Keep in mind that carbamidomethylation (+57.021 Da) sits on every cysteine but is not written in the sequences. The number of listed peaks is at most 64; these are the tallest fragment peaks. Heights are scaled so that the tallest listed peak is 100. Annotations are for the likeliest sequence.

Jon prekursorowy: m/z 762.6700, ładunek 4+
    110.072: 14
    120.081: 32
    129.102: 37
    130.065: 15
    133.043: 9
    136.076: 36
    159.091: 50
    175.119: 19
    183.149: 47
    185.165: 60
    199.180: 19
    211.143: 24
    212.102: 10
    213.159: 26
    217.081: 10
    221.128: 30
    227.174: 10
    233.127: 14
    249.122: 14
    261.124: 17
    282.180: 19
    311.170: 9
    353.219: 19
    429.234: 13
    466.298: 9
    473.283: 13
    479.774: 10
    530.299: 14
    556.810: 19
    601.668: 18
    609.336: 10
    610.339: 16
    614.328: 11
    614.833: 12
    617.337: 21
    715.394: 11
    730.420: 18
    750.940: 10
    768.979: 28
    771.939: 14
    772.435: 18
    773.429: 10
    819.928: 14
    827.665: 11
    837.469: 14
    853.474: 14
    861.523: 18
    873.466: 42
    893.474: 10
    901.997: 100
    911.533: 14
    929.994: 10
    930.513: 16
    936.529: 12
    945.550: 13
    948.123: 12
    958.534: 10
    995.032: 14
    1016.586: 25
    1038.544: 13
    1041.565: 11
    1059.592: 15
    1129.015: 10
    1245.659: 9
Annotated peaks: 136.08 Y immonium | 159.09 W immonium | 175.12 y1 | 473.28 y4 | 479.77 b9++ | 530.30 b10++ | 601.67 y16+++ | 614.33 b11-H2O++ | 614.83 b11-NH3++ | 617.34 y6 | 715.39 y13++ | 730.42 y7 | 771.94 y14++ | 772.44 y14++ iso1 | 773.43 b20+++ | 853.47 y15++ | 893.47 y16-NH3++ | 902.00 y16++ | 945.55 y9 | 958.53 b9 | 995.03 y17++ | 1016.59 y10 | 1041.57 b10-H2O | 1059.59 b10 | 1245.66 b11
Possible peptides: {"AKRPGIYTATWPYLNWIASKIGSNALR": "fairly confident"}
Calculated monoisotopic mass: 3046.6505 Da
Share of listed intensity explained: 41%
Source protein: Acrosin (ACR, P10323)
Taxon: Homo sapiens
Precursor neutral mass: 3046.651 Da

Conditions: The material is from Homo sapiens. Sample conditions: material: ejaculated spermatozoa. The protease here was trypsin. MS/MS fragmentation: HCD.